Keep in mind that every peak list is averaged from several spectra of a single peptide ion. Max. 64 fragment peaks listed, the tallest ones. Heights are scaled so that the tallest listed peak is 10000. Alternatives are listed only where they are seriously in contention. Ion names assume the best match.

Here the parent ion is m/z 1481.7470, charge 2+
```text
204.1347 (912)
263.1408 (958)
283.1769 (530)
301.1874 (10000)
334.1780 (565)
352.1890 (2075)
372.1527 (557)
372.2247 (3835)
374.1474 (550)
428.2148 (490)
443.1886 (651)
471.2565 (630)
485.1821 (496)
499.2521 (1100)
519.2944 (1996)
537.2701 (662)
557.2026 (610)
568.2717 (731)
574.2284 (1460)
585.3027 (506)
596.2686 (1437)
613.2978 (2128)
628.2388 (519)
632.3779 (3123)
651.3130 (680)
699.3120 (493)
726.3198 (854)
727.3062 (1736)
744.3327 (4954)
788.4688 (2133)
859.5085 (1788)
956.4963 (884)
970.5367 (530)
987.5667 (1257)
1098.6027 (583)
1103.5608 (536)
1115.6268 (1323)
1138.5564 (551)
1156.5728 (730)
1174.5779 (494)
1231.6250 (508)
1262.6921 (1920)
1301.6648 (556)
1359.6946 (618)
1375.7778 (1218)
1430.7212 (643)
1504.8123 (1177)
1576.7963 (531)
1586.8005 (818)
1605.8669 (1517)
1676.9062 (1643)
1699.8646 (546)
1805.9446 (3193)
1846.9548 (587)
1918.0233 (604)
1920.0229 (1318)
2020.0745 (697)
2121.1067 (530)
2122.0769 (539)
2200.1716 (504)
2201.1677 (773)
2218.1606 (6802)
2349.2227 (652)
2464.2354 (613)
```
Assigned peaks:
y3 301.1874
b8 744.3327
y4 372.2247
y6 632.3779
y8 788.4688
b7 613.2978
y5 519.2944
y9 859.5085
b8-17 727.3062
b7-17 596.2686
y11 1115.6268
y18 1920.0229
y10 987.5667
b6 499.2521
y2 204.1347
b8-18 726.3198
y21-18 2201.1677
b12 1156.5728
a6 471.2565
y23 2464.2354
y11-17 1098.6027
int. EGAN 372.1527
b12-18 1138.5564
int. GANM 374.1474
y3-18 283.1769
y10-17 970.5367
a7 585.3027
b5 428.2148
Putative peptide: AVAEGANMPTTIEATELF(+0.98)QQAGVLFAPGK, 99%
Modifications: deamidation on F18
Elemental formula: C132H208N32O43S
Calculated monoisotopic mass: 2961.4794 Da
Share of listed intensity explained: 56%
Cleavages seen: 15 of 28

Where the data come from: The analysed material came from Escherichia coli. Ions fragmented via HCD.